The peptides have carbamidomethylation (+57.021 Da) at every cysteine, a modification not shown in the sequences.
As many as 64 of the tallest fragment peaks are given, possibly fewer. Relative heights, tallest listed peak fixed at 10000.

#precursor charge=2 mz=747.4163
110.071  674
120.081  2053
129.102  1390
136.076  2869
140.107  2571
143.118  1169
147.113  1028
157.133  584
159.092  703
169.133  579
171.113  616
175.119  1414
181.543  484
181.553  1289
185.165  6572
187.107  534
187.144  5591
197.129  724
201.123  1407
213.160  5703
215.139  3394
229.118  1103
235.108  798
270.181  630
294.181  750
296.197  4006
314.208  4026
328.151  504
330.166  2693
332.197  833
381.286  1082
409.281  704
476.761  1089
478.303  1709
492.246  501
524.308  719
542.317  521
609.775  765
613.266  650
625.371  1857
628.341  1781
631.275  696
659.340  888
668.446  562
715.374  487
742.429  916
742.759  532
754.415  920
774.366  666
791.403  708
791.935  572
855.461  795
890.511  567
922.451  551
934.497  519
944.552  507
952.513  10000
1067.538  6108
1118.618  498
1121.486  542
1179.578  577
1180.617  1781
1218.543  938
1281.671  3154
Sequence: VLTIDPTEFK(+56.03)FK
How sure: 90%
Theoretical neutral mass: 1492.8177 Da
Protein match: Coatomer subunit alpha (COPA, P53621)
Location: 589-600
Organism: Homo sapiens
Observed mass: 1492.818 Da
Residues the ladder does not order: V1-L2
Assignments: 120.081 = imm F; 129.102 = y1-H2O; 147.113 = y1; 185.165 = a2; 187.144 = int LT-CO; 197.129 = int LT-H2O; 201.123 = int ID-CO; 213.160 = b2; 215.139 = int LT; 229.118 = int ID; 294.181 = y2; 296.197 = b3-H2O; 314.208 = b3; 328.151 = int PTE; 330.166 = int TID; 332.197 = int FK(+56.03); 409.281 = b4-H2O; 476.761 = y7^2; 478.303 = y3; 524.308 = b5-H2O; 542.317 = b5; 625.371 = y4; 659.340 = int PTEFK(+56.03); 754.415 = y5; 855.461 = y6; 934.497 = y7-H2O; 952.513 = y7; 1067.538 = y8; 1180.617 = y9; 1281.671 = y10

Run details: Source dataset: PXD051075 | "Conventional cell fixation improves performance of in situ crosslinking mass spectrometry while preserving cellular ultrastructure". Species listed for the study: Escherichia coli and Homo sapiens. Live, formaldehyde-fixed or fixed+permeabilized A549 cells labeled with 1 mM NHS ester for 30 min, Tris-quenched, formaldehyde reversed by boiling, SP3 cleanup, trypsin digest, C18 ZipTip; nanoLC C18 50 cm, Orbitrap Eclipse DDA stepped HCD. The sample: strain: A549; material: cells; treatment: 4% formaldehyde fixation; dose: 1 mM labeling reagent; time: 30 min labeling; medium: Ham's F-12K with 10% FBS. Digested with trypsin. Fragmentation by HCD; spectra measured on Orbitrap Eclipse.